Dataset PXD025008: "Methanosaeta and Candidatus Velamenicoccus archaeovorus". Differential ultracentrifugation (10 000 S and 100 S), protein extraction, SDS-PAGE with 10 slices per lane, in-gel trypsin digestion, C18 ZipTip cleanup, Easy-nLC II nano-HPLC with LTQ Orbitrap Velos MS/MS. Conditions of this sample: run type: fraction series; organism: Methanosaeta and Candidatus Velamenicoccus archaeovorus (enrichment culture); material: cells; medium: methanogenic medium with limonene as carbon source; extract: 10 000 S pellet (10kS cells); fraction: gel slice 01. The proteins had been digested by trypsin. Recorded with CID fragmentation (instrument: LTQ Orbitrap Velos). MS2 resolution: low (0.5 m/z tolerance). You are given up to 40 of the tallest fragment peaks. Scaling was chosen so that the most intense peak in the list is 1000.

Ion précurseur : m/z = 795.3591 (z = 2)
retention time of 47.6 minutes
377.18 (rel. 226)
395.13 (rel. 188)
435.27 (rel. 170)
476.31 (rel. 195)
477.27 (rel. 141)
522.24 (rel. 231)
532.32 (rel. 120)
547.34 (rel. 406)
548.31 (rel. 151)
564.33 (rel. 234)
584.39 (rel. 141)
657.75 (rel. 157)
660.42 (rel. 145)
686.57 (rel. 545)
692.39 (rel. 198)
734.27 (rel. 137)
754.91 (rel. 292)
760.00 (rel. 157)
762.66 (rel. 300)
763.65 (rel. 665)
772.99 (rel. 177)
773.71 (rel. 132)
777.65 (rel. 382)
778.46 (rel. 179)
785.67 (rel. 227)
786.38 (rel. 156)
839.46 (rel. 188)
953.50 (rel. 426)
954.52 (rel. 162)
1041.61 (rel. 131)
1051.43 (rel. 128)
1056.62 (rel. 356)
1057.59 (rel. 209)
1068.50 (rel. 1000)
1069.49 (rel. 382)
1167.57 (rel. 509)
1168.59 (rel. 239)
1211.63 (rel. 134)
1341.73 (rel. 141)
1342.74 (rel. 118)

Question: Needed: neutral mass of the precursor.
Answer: 1588.704 Da; that is (m/z − 1.00728) times 2.

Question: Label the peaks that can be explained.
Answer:
435.27	y3
564.33	y4
692.39	y5
839.46	y6
953.50	y7
1068.50	y8
1167.57	y9
584.39	y9^2
657.75	y10^2
686.57	y11^2
760.00	y12^2
522.24	b5
547.34	y4-17
1051.43	y8-17
734.27	b7-17
786.38	prec-18^2
548.31	y4-17 13C
954.52	y7 13C
1069.49	y8 13C
1168.59	y9 13C

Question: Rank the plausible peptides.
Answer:
  AFGFVDNM(ox)QELM(ox)R: 99%

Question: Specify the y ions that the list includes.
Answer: y3, y4, y5, y6, y7, y8, y9, y10, y11 and y12.

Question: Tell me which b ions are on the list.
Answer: b5.